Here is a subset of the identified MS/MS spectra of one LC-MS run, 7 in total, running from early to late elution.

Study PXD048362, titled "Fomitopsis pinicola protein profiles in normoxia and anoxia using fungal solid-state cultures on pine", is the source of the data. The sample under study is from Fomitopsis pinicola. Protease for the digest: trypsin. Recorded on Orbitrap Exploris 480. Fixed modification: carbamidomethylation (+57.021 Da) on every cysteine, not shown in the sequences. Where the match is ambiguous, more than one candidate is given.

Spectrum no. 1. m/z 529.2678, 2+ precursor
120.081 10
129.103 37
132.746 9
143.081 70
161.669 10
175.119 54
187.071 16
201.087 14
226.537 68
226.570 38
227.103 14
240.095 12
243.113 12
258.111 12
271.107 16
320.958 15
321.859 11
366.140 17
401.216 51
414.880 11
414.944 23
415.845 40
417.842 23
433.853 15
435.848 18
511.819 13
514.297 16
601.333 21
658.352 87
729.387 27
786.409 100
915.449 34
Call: AAEGAGSLPER (confidence 0.99)
Identified fragments:
120.081 10 ?
129.103 37 ?
132.746 9 ?
143.081 70 b2
161.669 10 ?
175.119 54 y1
187.071 16 EG internal
201.087 14 AE internal
226.537 68 ?
226.570 38 ?
227.103 14 PE internal
240.095 12 ?
243.113 12 ?
258.111 12 ?
271.107 16 ?
320.958 15 ?
321.859 11 ?
366.140 17 ?
401.216 51 y3
414.880 11 ?
414.944 23 ?
415.845 40 ?
417.842 23 ?
433.853 15 ?
435.848 18 ?
511.819 13 ?
514.297 16 y4
601.333 21 y5
658.352 87 y6
729.387 27 y7
786.409 100 y8
915.449 34 y9

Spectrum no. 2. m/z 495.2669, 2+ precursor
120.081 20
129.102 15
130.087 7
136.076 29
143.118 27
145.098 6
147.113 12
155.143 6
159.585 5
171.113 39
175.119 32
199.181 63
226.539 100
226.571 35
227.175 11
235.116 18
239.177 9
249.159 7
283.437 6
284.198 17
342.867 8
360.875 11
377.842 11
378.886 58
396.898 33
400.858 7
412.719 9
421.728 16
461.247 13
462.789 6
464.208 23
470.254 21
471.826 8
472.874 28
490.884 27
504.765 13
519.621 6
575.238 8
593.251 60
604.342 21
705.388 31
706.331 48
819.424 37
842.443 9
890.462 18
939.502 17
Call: VALIESSDR (confidence 0.99)
Identified fragments:
120.081 20 ?
129.102 15 ?
130.087 7 ?
136.076 29 ?
143.118 27 a2
145.098 6 ?
147.113 12 ?
155.143 6 ?
159.585 5 ?
171.113 39 b2
175.119 32 y1
199.181 63 ?
226.539 100 ?
226.571 35 ?
227.175 11 ?
235.116 18 ?
239.177 9 ?
249.159 7 ?
283.437 6 ?
284.198 17 b3
342.867 8 ?
360.875 11 ?
377.842 11 ?
378.886 58 ?
396.898 33 ?
400.858 7 ?
412.719 9 ?
421.728 16 ?
461.247 13 ?
462.789 6 ?
464.208 23 y4
470.254 21 ?
471.826 8 ?
472.874 28 ?
490.884 27 ?
504.765 13 ?
519.621 6 ?
575.238 8 y5-H2O
593.251 60 y5
604.342 21 ?
705.388 31 ?
706.331 48 y6
819.424 37 y7
842.443 9 ?
890.462 18 y8
939.502 17 ?

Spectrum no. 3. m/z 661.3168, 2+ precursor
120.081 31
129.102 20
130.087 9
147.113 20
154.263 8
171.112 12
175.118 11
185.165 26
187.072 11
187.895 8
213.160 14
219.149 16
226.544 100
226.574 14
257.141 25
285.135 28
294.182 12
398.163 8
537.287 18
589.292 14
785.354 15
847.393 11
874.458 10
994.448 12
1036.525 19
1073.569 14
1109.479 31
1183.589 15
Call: LVDFEEEGVER (confidence 0.99)
Identified fragments:
120.081 31 imm F
129.102 20 ?
130.087 9 ?
147.113 20 ?
154.263 8 ?
171.112 12 ?
175.118 11 y1
185.165 26 a2
187.072 11 ?
187.895 8 ?
213.160 14 b2
219.149 16 ?
226.544 100 ?
226.574 14 ?
257.141 25 ?
285.135 28 ?
294.182 12 ?
398.163 8 ?
537.287 18 ?
589.292 14 y5
785.354 15 ?
847.393 11 y7
874.458 10 ?
994.448 12 y8
1036.525 19 ?
1073.569 14 ?
1109.479 31 y9
1183.589 15 ?

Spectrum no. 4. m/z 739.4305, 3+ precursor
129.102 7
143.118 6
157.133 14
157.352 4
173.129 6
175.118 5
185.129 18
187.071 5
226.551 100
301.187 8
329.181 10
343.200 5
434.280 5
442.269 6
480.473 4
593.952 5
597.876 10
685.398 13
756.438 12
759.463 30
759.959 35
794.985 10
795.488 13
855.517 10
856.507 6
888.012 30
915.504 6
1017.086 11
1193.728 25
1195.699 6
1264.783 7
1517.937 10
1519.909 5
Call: IASGIGEAPGVAPLKVAPASAAIR (confidence 0.90)
Identified fragments:
129.102 7 ?
143.118 6 ?
157.133 14 a2
157.352 4 ?
173.129 6 ?
175.118 5 y1
185.129 18 b2
187.071 5 GE internal
226.551 100 ?
301.187 8 a4
329.181 10 b4
343.200 5 y7(2+)
434.280 5 ?
442.269 6 b5
480.473 4 ?
593.952 5 ?
597.876 10 ?
685.398 13 y7
756.438 12 y8
759.463 30 y16(2+)
759.959 35 y16(2+) isotope
794.985 10 y17(2+)
795.488 13 y17(2+) isotope
855.517 10 y9
856.507 6 ?
888.012 30 y19(2+)
915.504 6 ?
1017.086 11 ?
1193.728 25 y12
1195.699 6 ?
1264.783 7 y13
1517.937 10 y16
1519.909 5 ?

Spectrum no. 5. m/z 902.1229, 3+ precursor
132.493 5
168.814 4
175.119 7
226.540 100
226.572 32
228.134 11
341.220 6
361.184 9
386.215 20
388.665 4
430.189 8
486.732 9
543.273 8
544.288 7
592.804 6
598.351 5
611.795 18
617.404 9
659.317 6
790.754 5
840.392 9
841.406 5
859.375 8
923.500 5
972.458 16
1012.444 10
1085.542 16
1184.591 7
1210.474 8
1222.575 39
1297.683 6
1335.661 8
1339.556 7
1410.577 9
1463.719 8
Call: LNDDQSVSGILVQLPLGDHVGADGER (confidence 0.90)
Identified fragments:
132.493 5 ?
168.814 4 ?
175.119 7 y1
226.540 100 ?
226.572 32 ?
228.134 11 b2
341.220 6 LVQ internal
361.184 9 y3
386.215 20 ?
388.665 4 ?
430.189 8 DQSV internal
486.732 9 ?
543.273 8 ?
544.288 7 ?
592.804 6 ?
598.351 5 ?
611.795 18 y12(2+)
617.404 9 ?
659.317 6 ?
790.754 5 ?
840.392 9 y8
841.406 5 ?
859.375 8 b8
923.500 5 y18(2+)
972.458 16 ?
1012.444 10 y10
1085.542 16 ?
1184.591 7 ?
1210.474 8 ?
1222.575 39 y12
1297.683 6 ?
1335.661 8 y13
1339.556 7 ?
1410.577 9 ?
1463.719 8 y14

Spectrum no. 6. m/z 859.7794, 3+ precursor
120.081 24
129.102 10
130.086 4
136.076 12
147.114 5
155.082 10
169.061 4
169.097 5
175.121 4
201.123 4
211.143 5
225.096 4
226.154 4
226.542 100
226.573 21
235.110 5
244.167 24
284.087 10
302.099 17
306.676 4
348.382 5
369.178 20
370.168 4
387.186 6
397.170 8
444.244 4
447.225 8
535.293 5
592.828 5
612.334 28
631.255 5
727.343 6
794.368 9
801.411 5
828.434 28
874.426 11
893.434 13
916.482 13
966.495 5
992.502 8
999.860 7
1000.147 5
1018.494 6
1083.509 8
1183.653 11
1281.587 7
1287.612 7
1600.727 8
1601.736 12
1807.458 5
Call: HGLEVEEVVSSDLPGIPNAVWTTK (confidence 0.90)
Identified fragments:
120.081 24 ?
129.102 10 y1-H2O
130.086 4 y1-NH3
136.076 12 ?
147.114 5 y1
155.082 10 ?
169.061 4 ?
169.097 5 ?
175.121 4 ?
201.123 4 ?
211.143 5 ?
225.096 4 ?
226.154 4 ?
226.542 100 ?
226.573 21 ?
235.110 5 ?
244.167 24 ?
284.087 10 ?
302.099 17 ?
306.676 4 ?
348.382 5 ?
369.178 20 ?
370.168 4 ?
387.186 6 ?
397.170 8 ?
444.244 4 ?
447.225 8 b8(2+)
535.293 5 y4
592.828 5 ?
612.334 28 ?
631.255 5 ?
727.343 6 ?
794.368 9 b7
801.411 5 y7-H2O
828.434 28 ?
874.426 11 ?
893.434 13 b8
916.482 13 y8
966.495 5 ?
992.502 8 b9
999.860 7 ?
1000.147 5 ?
1018.494 6 ?
1083.509 8 ?
1183.653 11 y11
1281.587 7 b12
1287.612 7 ?
1600.727 8 ?
1601.736 12 ?
1807.458 5 ?
Another precursor seems to contribute: EGDILQVSHPYGDFFFDPAAEPK, charge 3, m/z 860.41; its peaks: y2 at 244.17, b3 at 302.10, y4 at 444.24, y6 at 612.33, y8 at 874.43, y14 at 1600.73

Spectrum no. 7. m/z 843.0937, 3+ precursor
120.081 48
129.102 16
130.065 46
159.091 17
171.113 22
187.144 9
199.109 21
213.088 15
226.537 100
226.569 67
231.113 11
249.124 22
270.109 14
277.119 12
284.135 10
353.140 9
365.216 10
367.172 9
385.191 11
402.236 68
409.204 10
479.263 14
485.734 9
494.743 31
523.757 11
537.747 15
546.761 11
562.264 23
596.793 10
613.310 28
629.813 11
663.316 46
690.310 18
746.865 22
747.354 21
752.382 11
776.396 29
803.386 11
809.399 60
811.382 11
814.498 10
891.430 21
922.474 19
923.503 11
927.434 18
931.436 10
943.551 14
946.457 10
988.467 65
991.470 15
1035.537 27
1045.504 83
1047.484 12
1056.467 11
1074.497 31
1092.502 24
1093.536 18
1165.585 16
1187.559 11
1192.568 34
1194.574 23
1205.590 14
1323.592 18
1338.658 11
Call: TPSGDFRPFIASTDLIGCINFAK (confidence 0.90)
Identified fragments:
120.081 48 imm F
129.102 16 y1-H2O
130.065 46 ?
159.091 17 ?
171.113 22 a2
187.144 9 ?
199.109 21 b2
213.088 15 ?
226.537 100 ?
226.569 67 ?
231.113 11 ?
249.124 22 ?
270.109 14 ?
277.119 12 ?
284.135 10 ?
353.140 9 ?
365.216 10 y3
367.172 9 ?
385.191 11 ?
402.236 68 ?
409.204 10 ?
479.263 14 y4
485.734 9 ?
494.743 31 ?
523.757 11 ?
537.747 15 ?
546.761 11 ?
562.264 23 ?
596.793 10 ?
613.310 28 ?
629.813 11 b12-H2O(2+)
663.316 46 ?
690.310 18 ?
746.865 22 b14(2+)
747.354 21 ?
752.382 11 y6
776.396 29 ?
803.386 11 b15(2+)
809.399 60 y7
811.382 11 ?
814.498 10 ?
891.430 21 ?
922.474 19 y8
923.503 11 ?
927.434 18 ?
931.436 10 ?
943.551 14 ?
946.457 10 ?
988.467 65 b9-NH3
991.470 15 ?
1035.537 27 y18(2+)
1045.504 83 ?
1047.484 12 ?
1056.467 11 ?
1074.497 31 ?
1092.502 24 ?
1093.536 18 ?
1165.585 16 ?
1187.559 11 ?
1192.568 34 ?
1194.574 23 ?
1205.590 14 ?
1323.592 18 ?
1338.658 11 y12
Another precursor seems to contribute: EFSDKTPWTIMFGPDLTCPGTK, charge 3, m/z 843.40; its peaks: b2 at 277.12, y4 at 402.24, y5 at 562.26, y6 at 663.32, y7 at 776.40, b9 at 1092.50, y11 at 1192.57